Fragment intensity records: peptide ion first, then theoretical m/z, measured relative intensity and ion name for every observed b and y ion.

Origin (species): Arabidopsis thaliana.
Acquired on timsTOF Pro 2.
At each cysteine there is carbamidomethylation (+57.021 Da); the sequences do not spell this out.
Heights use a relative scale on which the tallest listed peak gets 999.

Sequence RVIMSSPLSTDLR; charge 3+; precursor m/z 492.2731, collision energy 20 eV
288.203 : 376 y2
401.227 : 898 y7 2+
403.230 : 280 y3
486.271 : 692 b9 2+
500.301 : 431 b4
504.278 : 555 y4
591.310 : 412 y5
674.365 : 999 b6
704.394 : 454 y6
801.446 : 683 y7
975.511 : 96 y9

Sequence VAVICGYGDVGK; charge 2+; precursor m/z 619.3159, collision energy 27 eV
270.181 : 778 b3
543.296 : 702 b5
638.314 : 569 y6
695.336 : 999 y7
855.367 : 436 y8
935.429 : 525 b9
968.451 : 569 y9
1067.519 : 443 y10
1138.556 : 664 y11

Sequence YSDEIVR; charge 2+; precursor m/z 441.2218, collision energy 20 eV
251.103 : 93 b2
274.187 : 317 y2
366.130 : 500 b3
387.271 : 276 y3
495.172 : 557 b4
516.314 : 300 y4
608.256 : 459 b5
631.341 : 999 y5
718.373 : 495 y6

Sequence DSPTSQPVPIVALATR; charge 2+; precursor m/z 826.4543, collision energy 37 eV
460.288 : 164 y4
488.199 : 443 b5
531.325 : 63 y5
616.257 : 582 b6
630.393 : 221 y6
812.378 : 999 b8
840.530 : 272 y8
1036.651 : 670 y10
1164.710 : 512 y11
1251.742 : 519 y12

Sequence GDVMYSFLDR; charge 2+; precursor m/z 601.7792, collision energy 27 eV
272.124 : 597 b3
403.230 : 637 y3
550.298 : 530 y4
637.330 : 385 y5
800.394 : 999 y6
913.412 : 340 b8
931.434 : 605 y7